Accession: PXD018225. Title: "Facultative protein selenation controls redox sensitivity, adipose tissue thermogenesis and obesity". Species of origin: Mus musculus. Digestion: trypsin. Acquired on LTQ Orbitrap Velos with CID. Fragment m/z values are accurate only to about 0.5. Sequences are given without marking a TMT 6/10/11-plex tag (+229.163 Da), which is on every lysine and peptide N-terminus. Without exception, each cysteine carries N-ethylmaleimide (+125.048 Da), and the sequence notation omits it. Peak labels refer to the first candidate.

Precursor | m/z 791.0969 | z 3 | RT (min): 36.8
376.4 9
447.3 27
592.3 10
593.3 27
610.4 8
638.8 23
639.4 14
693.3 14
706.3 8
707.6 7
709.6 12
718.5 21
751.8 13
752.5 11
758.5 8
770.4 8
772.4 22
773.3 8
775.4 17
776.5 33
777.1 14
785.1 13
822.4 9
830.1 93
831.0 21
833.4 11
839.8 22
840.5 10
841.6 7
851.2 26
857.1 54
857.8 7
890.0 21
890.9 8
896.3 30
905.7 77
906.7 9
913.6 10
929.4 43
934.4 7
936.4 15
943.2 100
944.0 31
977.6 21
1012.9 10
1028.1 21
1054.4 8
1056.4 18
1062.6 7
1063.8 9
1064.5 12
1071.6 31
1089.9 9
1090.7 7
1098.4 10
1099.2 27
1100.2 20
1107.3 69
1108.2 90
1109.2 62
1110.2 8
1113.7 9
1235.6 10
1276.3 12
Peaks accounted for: y6 at 693.3, y7 +E at 822.4, y10++ +QQK at 718.5, y12++ +TE at 833.4, y13++ +L at 890.0, y15++ +FE at 1028.1, b3 +SFE at 593.3, b4 +L at 706.3, b6 +TE at 936.4, b7 +Q at 1064.5, b9++ +QK at 775.4, b10++ +E at 839.8, b11++ +F at 913.6, b12++ +Q at 977.6, b13++ +A at 1012.9, b14++ +T at 1063.8, b15++ +A at 1099.2, b14-H2O++ at 1054.4
Call: SFELTEQQKEFQATAR, probability 0.99
Molecular formula: C99[13C]8H169N25[15N]2O33
Error: +4.4 ppm
Bond coverage: 12 of 15
Source protein: Medium-chain specific acyl-CoA dehydrogenase, mitochondrial (Acadm, P45952)
Protein positions: 38-53
Residues whose order the peaks leave open: F2-E3, T5-E6, Q8-K9